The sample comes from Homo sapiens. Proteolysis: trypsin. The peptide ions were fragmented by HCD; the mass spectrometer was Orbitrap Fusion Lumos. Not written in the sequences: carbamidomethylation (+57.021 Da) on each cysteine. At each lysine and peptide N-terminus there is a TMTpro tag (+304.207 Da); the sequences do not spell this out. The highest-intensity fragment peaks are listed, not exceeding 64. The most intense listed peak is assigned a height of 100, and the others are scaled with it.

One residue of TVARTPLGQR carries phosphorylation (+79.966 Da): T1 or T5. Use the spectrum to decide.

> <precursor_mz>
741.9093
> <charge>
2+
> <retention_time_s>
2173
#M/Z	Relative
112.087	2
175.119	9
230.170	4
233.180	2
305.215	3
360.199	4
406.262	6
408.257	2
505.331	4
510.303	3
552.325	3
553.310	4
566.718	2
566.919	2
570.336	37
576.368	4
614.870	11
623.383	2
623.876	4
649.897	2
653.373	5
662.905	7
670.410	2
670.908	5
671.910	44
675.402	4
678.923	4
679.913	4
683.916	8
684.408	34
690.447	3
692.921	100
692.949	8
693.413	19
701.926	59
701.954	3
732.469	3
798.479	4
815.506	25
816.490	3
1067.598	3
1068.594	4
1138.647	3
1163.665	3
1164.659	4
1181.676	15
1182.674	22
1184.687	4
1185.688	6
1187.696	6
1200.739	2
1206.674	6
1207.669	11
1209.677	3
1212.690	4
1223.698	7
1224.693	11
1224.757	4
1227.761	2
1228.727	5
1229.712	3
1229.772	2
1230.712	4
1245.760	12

Modified at T5: TVART[+79.9663]PLGQR. The ion evidence from b1 at 406.262, b2 at 505.331 and b3 at 576.368 matches a modified T5 and not a modification on T1.

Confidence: firm
Ion assignments:
175.119 y1 +R
360.199 y3 +GQ
570.336 y5 +PL
406.262 b1 +T
505.331 b2 +V
576.368 b3 +A
732.469 b4 +R
553.310 y5-NH3
653.373 y6-H3PO4
815.506 b5-H3PO4
408.257 b5-H3PO4 2+
692.921 parent-H3PO4 2+
112.087 imm(R-NH3)
305.215 whole tag